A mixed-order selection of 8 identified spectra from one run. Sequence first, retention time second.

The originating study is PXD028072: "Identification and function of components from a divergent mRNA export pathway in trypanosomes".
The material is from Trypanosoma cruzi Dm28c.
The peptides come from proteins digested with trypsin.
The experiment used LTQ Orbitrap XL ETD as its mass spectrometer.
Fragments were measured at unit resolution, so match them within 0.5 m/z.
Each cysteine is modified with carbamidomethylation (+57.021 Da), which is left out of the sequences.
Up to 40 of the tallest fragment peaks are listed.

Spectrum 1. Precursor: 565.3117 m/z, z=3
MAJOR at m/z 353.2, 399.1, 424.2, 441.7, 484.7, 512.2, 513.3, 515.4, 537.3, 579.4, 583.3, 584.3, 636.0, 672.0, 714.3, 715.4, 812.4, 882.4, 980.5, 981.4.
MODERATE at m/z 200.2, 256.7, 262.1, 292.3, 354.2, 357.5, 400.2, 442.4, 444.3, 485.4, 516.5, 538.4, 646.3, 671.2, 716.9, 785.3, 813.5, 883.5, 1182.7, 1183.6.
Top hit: (-17.03)-QLQALKFPAMAIHSR
Conf.: confident, 99%
Identified fragments: y3++ at 200.2; y4++ or y7-H2O+++ at 256.7; y2 at 262.1; y5++ at 292.3; b3 at 353.2; b3 13C at 354.2; y3 at 399.1; y3 13C at 400.2; b4 at 424.2; y8++ at 441.7; y4 at 512.2; y4 13C at 513.3; y9++ at 515.4; b5 at 537.3; b5 13C at 538.4; y10++ at 579.4; y5 at 583.3; y5 13C at 584.3; y11++ at 636.0; y12++ at 671.2; y6 at 714.3; y6 13C at 715.4; b13++ at 716.9; y7 at 785.3; b7 at 812.4; b7 13C at 813.5; y8 at 882.4; y8 13C at 883.5; b9 at 980.5; b9 13C at 981.4; b11 at 1182.7; b11 13C at 1183.6
Elution time: 57.6 minutes

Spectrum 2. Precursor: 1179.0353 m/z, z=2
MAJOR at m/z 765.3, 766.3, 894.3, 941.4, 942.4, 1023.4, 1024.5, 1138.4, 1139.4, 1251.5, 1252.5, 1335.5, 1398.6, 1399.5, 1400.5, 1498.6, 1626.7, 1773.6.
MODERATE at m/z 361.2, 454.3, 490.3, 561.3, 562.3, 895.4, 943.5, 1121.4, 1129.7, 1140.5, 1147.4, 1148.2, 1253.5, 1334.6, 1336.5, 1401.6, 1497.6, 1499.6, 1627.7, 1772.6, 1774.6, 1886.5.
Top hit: EGADVLM(+15.99)QVM(+15.99)LDEEGFAESVR
Conf.: confident, 99%
Identified fragments: y3 at 361.2; b5-H2O at 454.3; y4 at 490.3; y5 at 561.3; y7 at 765.3; y8 at 894.3; b9-H2O at 941.4; y9 at 1023.4; y9 13C at 1024.5; y10-NH3 at 1121.4; y10 at 1138.4; y10 13C at 1139.4; y11 at 1251.5; b12 at 1334.6; y12 at 1398.6; y13 at 1497.6; y15 at 1772.6
Elution time: 67.2 minutes

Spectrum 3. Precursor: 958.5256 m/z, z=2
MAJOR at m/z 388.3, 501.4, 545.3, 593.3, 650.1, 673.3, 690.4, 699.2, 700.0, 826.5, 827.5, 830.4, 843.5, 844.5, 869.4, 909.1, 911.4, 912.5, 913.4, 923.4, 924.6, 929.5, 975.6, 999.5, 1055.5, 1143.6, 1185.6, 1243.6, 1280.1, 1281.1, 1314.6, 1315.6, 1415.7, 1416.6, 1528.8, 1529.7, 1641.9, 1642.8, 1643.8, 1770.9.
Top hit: VLSVGDRVDNSTATLLQK
Conf.: confident, 99%
Identified fragments: y3 at 388.3; y4 at 501.4; y6 or y12++ at 673.3; b8 at 826.5; y17++ at 909.1; y9 at 975.6; b10 at 1055.5; b12 at 1243.6; b13 at 1314.6; b13 13C at 1315.6; b14 at 1415.7; b14 13C at 1416.6; b15 at 1528.8; b15 13C at 1529.7; b16 at 1641.9; b16 13C at 1642.8
Elution time: 46.3 minutes

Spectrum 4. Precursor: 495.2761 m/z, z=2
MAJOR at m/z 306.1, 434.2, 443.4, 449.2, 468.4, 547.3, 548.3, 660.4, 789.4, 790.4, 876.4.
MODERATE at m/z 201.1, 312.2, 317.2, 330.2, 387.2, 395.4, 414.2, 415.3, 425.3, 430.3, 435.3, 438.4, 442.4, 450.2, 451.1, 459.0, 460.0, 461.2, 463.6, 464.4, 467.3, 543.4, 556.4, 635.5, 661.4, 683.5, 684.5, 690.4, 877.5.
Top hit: ISEILQMR
Conf.: confident, 99%
Identified fragments: b2 at 201.1; y2 at 306.1; b3-H2O at 312.2; b3 at 330.2; y6++ at 395.4; a4 at 415.3; b4-H2O at 425.3; y3 at 434.2; y3 13C at 435.3; b4 at 443.4; y4 at 547.3; y4 13C at 548.3; b5 at 556.4; y5 at 660.4; y5 13C at 661.4; b6 at 684.5; y6 at 789.4; y6 13C at 790.4; y7 at 876.4; y7 13C at 877.5
Elution time: 45.6 minutes

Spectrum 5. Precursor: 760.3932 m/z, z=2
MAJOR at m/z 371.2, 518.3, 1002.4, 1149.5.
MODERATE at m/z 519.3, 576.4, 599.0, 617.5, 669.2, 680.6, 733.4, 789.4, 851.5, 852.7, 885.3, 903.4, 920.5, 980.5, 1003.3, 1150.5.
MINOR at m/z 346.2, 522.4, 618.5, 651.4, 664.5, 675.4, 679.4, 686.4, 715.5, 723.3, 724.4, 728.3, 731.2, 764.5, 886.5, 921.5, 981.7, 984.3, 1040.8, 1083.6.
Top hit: (-17.03)-QVLSEESFVFPVR
Conf.: confident, 99%
Identified fragments: y3 at 371.2; y4 at 518.3; y4 13C at 519.3; b5-H2O at 522.4; y10++ at 599.0; y5 at 617.5; y5 13C at 618.5; b6-H2O at 651.4; b6 at 669.2; y6 at 764.5; y7 at 851.5; y7 13C at 852.7; b8-H2O at 885.3; b8 at 903.4; y8 at 980.5; y8 13C at 981.7; b9 at 1002.4; b9 13C at 1003.3; b10 at 1149.5; b10 13C at 1150.5
Elution time: 75.5 minutes

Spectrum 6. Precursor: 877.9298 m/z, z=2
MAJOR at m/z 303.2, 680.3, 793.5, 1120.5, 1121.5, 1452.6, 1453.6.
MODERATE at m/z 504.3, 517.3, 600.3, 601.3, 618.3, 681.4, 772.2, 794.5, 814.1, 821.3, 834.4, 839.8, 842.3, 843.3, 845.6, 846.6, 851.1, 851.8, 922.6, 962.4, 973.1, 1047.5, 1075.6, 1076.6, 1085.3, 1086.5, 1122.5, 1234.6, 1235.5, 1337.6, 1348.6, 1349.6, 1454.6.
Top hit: KFMNNPTEIYVDQR
Conf.: confident, 99%
Identified fragments: y2 at 303.2; b4-NH3 at 504.3; y4 at 517.3; b5-NH3 at 618.3; y5 at 680.3; y5 13C at 681.4; y6 at 793.5; y6 13C at 794.5; y13++ at 814.1; y7 at 922.6; b8 at 962.4; b9 at 1075.6; b9 13C at 1076.6; y9 at 1120.5; y9 13C at 1121.5; y10 at 1234.6; y10 13C at 1235.5; b11 at 1337.6; y11 at 1348.6; b12 at 1452.6; b12 13C at 1453.6
Elution time: 43.9 minutes

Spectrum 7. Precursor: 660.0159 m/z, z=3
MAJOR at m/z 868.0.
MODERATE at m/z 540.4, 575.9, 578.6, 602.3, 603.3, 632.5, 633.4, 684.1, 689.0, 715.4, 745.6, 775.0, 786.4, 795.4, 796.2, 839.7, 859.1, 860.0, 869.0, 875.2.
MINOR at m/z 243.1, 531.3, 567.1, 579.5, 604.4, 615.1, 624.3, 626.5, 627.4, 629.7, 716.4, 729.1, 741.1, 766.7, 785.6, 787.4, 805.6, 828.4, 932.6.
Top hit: NDAEPRPVEAALLNVQNK
Conf.: confident, 99%
Identified fragments: y2-H2O at 243.1; b10++ at 540.4; b11++ at 575.9; y5 at 602.3; y5 13C at 603.3; b12++ at 632.5; b13++ at 689.0; y6 at 715.4; y6 13C at 716.4; y14++ at 775.0; b15-H2O++ at 786.4; b15++ at 795.4; y7 at 828.4; y15++ at 839.7; y16++ at 875.2; y17++ at 932.6
Elution time: 47.1 minutes

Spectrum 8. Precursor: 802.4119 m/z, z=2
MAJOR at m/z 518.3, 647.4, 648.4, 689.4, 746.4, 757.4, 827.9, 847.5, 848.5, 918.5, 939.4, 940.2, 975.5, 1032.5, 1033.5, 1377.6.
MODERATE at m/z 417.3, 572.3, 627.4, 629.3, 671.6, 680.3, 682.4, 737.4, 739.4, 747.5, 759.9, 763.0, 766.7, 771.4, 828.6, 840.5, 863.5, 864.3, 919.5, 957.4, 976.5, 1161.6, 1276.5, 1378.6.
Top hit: LITDEGGATVETELR
Conf.: confident, 99%
Identified fragments: y3 at 417.3; y4 at 518.3; b5 at 572.3; b6 at 629.3; y5 at 647.4; y5 13C at 648.4; y13++ at 689.4; b8-H2O at 739.4; y6 at 746.4; y6 13C at 747.5; b8 at 757.4; b9-H2O at 840.5; y7 at 847.5; y7 13C at 848.5; y8 at 918.5; y8 13C at 919.5; b10 at 957.4; y9 at 975.5; y9 13C at 976.5; y10 at 1032.5; y10 13C at 1033.5; y11 at 1161.6; y12 at 1276.5; y13 at 1377.6; y13 13C at 1378.6
Elution time: 47.6 minutes